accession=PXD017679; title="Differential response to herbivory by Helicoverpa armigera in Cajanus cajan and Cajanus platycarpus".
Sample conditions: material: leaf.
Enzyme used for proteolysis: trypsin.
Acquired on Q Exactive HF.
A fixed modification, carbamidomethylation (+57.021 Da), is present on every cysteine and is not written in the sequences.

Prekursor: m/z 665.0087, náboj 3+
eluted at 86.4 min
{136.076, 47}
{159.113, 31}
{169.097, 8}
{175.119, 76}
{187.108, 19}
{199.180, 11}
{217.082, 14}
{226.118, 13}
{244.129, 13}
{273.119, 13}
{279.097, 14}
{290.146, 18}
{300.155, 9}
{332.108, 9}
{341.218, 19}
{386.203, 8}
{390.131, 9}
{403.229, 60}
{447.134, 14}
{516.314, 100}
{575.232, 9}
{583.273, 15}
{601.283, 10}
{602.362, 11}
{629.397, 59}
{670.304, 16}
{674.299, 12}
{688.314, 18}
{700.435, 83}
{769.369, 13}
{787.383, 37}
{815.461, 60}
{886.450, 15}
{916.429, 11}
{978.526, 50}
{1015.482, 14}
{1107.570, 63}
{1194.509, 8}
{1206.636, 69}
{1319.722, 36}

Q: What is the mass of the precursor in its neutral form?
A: 1992.004 Da; that is (m/z − 1.00728) times 3.

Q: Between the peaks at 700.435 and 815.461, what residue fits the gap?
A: A gap of 115.026 fits aspartate (D), residue mass 115.027.

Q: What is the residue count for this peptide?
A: Its length is 17 residues.

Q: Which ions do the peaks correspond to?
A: {"175.119": "y1", "290.146": "y2", "403.229": "y3", "516.314": "y4", "629.397": "y5", "700.435": "y6", "815.461": "y7", "978.526": "y8", "1107.570": "y9", "1206.636": "y10", "1319.722": "y11", "187.108": "b2", "674.299": "b6", "787.383": "b7", "886.450": "b8", "273.119": "y2-NH3", "386.203": "y3-NH3", "169.097": "b2-H2O", "769.369": "b7-H2O", "159.113": "a2", "217.082": "int SE", "244.129": "int DK", "279.097": "int YD", "300.155": "int DAL", "332.108": "int SED", "447.134": "int SEDD", "136.076": "imm(Y)"}

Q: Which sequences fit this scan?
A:
* VSEDDKLVEYDALLLDR [0.99]

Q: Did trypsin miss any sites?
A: Cleavage did not occur after K6; the total is 1.